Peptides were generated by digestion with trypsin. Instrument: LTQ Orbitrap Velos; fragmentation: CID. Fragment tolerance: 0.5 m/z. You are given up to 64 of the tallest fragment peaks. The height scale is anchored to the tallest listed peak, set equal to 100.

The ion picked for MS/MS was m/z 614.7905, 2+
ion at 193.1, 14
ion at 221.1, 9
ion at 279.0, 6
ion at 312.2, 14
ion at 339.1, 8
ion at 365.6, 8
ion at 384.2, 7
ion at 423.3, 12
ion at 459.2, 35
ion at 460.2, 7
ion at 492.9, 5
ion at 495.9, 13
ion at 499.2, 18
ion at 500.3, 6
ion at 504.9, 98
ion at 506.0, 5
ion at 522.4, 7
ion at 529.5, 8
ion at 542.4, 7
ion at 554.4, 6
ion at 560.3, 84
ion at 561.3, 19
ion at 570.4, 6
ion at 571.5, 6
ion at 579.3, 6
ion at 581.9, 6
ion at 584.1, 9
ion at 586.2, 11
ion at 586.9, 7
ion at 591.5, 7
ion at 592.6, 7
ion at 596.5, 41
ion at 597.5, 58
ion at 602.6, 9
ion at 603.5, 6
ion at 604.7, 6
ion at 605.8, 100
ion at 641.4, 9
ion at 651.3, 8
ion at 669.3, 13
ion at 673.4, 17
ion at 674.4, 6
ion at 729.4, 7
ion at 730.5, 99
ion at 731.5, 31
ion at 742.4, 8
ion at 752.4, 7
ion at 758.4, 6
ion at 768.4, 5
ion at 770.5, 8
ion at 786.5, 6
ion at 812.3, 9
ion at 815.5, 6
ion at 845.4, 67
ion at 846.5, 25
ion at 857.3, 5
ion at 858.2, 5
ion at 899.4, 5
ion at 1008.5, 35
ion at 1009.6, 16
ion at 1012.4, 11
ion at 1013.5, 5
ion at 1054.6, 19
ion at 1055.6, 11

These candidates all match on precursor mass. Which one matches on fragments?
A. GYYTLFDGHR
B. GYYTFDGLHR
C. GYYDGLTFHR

C fits best. b and y ion matches: 9 for A, 10 for B and 17 for C.

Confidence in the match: 99%
Interpreted peaks: 193.1 (a2), 221.1 (b2), 312.2 (y2), 384.2 (b3), 423.3 (y7^2+), 459.2 (y3), 460.2 (y3 iso1), 495.9 (y8-H2O^2+), 499.2 (b4), 500.3 (b4 iso1), 504.9 (y8^2+), 542.4 (y4-H2O), 560.3 (y4), 561.3 (y4 iso1), 586.2 (y9^2+), 605.8 (prec-H2O^2+), 641.4 (a6), 651.3 (b6-H2O), 669.3 (b6), 673.4 (y5), 674.4 (y5 iso1), 730.5 (y6), 731.5 (y6 iso1), 742.4 (a7), 752.4 (b7-H2O), 770.5 (b7), 845.4 (y7), 846.5 (y7 iso1), 899.4 (b8-H2O), 1008.5 (y8), 1009.6 (y8 iso1), 1054.6 (b9), 1055.6 (b9 iso1)